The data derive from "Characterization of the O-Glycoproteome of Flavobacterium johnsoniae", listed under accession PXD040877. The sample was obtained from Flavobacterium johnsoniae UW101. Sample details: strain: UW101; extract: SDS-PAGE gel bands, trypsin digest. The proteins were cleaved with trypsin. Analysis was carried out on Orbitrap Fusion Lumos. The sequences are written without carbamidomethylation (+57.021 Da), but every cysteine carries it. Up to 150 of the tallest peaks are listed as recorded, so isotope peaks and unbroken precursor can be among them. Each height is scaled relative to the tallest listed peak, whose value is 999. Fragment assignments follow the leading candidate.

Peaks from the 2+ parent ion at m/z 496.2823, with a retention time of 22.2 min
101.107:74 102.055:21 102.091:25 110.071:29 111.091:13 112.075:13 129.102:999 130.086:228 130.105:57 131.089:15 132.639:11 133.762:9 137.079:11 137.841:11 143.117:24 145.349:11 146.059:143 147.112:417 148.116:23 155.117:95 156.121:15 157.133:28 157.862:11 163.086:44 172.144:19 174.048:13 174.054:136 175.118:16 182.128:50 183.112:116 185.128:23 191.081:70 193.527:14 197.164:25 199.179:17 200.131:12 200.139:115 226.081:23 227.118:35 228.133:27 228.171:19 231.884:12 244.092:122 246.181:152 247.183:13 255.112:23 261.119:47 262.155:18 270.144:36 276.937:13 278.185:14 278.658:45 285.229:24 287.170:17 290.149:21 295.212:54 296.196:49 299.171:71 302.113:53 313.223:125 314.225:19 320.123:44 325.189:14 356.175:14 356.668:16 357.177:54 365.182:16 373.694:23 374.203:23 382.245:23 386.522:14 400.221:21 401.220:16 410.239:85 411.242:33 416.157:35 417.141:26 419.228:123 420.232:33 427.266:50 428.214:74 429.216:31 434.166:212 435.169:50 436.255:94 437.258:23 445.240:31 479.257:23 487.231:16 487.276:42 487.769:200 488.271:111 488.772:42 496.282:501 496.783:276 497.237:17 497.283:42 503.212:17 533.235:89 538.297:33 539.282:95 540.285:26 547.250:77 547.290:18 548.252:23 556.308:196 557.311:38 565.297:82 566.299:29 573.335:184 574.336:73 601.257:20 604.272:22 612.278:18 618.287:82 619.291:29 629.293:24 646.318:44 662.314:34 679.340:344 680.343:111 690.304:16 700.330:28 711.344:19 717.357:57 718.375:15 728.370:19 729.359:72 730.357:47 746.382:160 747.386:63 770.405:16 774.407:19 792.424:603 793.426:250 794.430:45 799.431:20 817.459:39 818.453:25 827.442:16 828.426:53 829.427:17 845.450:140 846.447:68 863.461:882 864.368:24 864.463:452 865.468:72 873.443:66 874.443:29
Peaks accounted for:
101.107: a1
129.102: y1-H2O
130.086: y1-NH3
130.105: y1-H2O iso1
131.089: y1-NH3 iso1
147.112: y1
148.116: y1 iso1
157.133: internal AI-CO
172.144: a2
182.128: b2-H2O
183.112: b2-NH3
185.128: internal AI
200.139: b2
228.133: internal IN
228.171: y2-H2O
246.181: y2
247.183: y2 iso1
285.229: a3
295.212: b3-H2O
296.196: b3-NH3
299.171: internal AIN
313.223: b3
314.225: b3 iso1
320.123: internal DFG
365.182: b7-NH3^2+
373.694: b7^2+
410.239: b4-NH3
411.242: b4-NH3 iso1
427.266: b4
434.166: internal NDFG
435.169: internal NDFG iso1
487.276: precursor-H2O^2+
487.769: precursor-NH3^2+
488.271: precursor-NH3^2+ iso1
488.772: precursor-NH3^2+ iso2
496.282: precursor^2+
496.783: precursor^2+ iso1
497.283: precursor^2+ iso2
547.290: y5-H2O
565.297: y5
566.299: y5 iso1
662.314: y6-NH3
679.340: y6
680.343: y6 iso1
728.370: b7-H2O
729.359: b7-NH3
730.357: b7-NH3 iso1
746.382: b7
747.386: b7 iso1
774.407: y7-H2O
792.424: y7
793.426: y7 iso1
794.430: y7 iso2
817.459: a8
827.442: b8-H2O
828.426: b8-NH3
829.427: b8-NH3 iso1
845.450: b8
846.447: b8 iso1
863.461: y8
864.463: y8 iso1
865.468: y8 iso2
Leading candidate: KAINDFGVK 75%
Measured neutral mass: 990.550 Da